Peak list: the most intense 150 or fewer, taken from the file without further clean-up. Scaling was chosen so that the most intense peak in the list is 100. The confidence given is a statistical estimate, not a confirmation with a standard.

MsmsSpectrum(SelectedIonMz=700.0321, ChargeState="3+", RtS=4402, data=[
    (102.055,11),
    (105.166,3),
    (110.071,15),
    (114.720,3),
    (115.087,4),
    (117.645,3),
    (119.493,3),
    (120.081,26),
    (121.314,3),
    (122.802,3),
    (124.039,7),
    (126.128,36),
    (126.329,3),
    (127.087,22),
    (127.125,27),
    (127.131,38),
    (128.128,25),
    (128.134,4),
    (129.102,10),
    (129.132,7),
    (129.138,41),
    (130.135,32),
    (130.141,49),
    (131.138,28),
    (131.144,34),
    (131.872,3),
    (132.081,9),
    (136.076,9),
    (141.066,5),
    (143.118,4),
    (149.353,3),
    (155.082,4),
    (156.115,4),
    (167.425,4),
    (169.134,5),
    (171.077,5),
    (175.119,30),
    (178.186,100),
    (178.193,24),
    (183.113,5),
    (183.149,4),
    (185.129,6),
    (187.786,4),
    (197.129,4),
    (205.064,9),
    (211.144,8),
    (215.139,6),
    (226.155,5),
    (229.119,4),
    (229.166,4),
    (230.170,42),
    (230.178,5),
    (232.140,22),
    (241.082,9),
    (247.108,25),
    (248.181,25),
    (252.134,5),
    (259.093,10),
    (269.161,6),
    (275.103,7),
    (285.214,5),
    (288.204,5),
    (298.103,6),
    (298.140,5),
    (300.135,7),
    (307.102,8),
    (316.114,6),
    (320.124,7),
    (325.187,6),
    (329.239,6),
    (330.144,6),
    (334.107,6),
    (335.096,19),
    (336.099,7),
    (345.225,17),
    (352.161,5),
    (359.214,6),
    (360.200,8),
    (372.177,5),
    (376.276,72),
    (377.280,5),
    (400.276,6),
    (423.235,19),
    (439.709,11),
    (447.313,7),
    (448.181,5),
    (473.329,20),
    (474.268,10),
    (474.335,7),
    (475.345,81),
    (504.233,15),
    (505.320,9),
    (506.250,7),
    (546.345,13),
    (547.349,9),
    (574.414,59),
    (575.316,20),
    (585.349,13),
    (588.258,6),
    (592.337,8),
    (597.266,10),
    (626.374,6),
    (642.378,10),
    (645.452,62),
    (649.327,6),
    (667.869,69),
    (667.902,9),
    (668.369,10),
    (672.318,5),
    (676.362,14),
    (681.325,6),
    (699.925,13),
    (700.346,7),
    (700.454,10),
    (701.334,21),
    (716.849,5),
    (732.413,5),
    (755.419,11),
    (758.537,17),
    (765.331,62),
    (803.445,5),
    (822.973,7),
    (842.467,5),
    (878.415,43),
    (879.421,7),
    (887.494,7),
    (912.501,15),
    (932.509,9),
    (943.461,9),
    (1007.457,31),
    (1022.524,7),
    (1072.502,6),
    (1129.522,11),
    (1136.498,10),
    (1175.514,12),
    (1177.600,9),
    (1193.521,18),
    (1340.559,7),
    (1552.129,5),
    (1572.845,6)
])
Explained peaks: 376.276 (y_1), 475.345 (y_2), 574.414 (y_3), 645.452 (y_4), 758.537 (y_5), 359.214 (b_1), 506.250 (b_2), 765.331 (b_5), 878.415 (b_6), 1007.457 (b_7), 1136.498 (b_8), 1193.521 (b_9), 1340.559 (b_10), 701.334 (b_5-CH4SO), 943.461 (b_7-CH4SO), 1072.502 (b_8-CH4SO), 1129.522 (b_9-CH4SO), 1175.514 (b_9-H2O), 298.103 (internal EEG-H2O), 316.114 (internal EEG), 334.107 (internal EGM[Oxidation]), 372.177 (internal LEE), 102.055 (imm. E), 230.170 (whole tag), 126.128 (tag reporter), 127.125 (tag reporter), 127.131 (tag reporter), 128.128 (tag reporter), 128.134 (tag reporter), 129.132 (tag reporter), 129.138 (tag reporter), 130.135 (tag reporter), 130.141 (tag reporter), 131.138 (tag reporter), 131.144 (tag reporter), 377.280 (y_1 M+1), 879.421 (b_6 M+1)
Suggested sequence: [TMT6plex]-EM[Oxidation]SGDLEEGM[Oxidation]LAVVK[TMT6plex] 99%
Mods: a TMT 6/10/11-plex tag on the N-terminus, oxidation on M2, oxidation on M10 and a TMT 6/10/11-plex tag on K15 | Elemental formula: C83[13C]8H154N18[15N]2O31S2 | Precursor mass error: +0.3 ppm | Explained intensity: 47% | Bonds covered: 12 of 14 | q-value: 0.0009 | Protein match: Annexin A11 (ANXA11, P50995) | Organism: Homo sapiens | Stretches of unproven order: S3-D5

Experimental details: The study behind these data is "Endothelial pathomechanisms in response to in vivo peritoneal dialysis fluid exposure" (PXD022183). Sampled organism(s): Homo sapiens. enzyme=trypsin. Instrument: Q Exactive; fragmentation: HCD.